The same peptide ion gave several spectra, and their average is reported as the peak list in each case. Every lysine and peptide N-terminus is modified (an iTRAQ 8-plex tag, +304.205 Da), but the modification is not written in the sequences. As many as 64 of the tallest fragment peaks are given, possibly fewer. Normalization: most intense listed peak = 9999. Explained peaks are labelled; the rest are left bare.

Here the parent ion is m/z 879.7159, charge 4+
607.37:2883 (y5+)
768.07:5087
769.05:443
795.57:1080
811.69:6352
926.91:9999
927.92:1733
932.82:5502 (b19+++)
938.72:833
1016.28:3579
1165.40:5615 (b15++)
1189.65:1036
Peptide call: HVLGWKPEFDLVEGLTDSYNLDFGR (confidence 60%)

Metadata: This one is from Arabidopsis thaliana. Fragmentation mode: CID. Fragments were measured at unit resolution, so match them within 0.5 m/z.